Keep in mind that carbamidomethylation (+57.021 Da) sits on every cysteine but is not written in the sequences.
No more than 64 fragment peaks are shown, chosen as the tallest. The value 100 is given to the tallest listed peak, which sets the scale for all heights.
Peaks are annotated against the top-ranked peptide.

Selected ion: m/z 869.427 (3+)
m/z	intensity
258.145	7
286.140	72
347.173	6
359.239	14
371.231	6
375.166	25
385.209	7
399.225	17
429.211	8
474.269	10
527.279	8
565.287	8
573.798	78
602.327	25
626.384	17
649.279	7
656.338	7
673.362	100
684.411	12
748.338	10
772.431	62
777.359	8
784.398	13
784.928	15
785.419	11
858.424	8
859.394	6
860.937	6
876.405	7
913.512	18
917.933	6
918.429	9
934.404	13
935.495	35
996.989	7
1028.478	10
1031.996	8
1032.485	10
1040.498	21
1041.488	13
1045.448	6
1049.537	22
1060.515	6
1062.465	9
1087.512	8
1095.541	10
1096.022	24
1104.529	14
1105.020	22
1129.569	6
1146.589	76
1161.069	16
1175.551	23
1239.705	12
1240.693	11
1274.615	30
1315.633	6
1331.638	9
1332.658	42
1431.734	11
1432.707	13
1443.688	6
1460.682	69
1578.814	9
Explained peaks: a3 at 258.145 | b3 at 286.140 | y3 at 359.239 | a4 at 371.231 | internal PNY at 375.166 | b4 at 399.225 | y4 at 474.269 | b5 at 527.279 | y10-NH3²⁺ at 565.287 | y10²⁺ at 573.798 | y5 at 602.327 | y6-NH3 at 656.338 | y6 at 673.362 | y7 at 772.431 | y15²⁺ at 858.424 | b16²⁺ at 917.933 | b16²⁺ isotope at 918.429 | y8 at 935.495 | y17²⁺ at 996.989 | b9 at 1028.478 | y18-NH3²⁺ at 1031.996 | y18²⁺ at 1040.498 | y9 at 1049.537 | y19-NH3²⁺ at 1096.022 | y19²⁺ at 1104.529 | y10-NH3 at 1129.569 | y10 at 1146.589 | y20²⁺ at 1161.069 | b10 at 1175.551 | b11 at 1274.615 | y12-NH3 at 1315.633 | b12 at 1331.638 | y12 at 1332.658 | y13 at 1431.734 | b13 at 1460.682
Top hit: ADVLQSYNHFVGEPNYVAQDLAR
Confidence in the match: high
Competing matches: n/a
Calculated monoisotopic mass: 2605.2561 Da | Intensity explained: 75% | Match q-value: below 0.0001 | Measured neutral mass: 2605.259 Da

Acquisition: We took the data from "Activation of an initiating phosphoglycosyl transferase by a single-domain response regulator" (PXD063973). The biological material was derived from Myxococcus xanthus DK 1622. Experimental condition: strain: DK1622 background; material: cells. Digestion: trypsin. Acquired on Orbitrap Exploris 480 with HCD.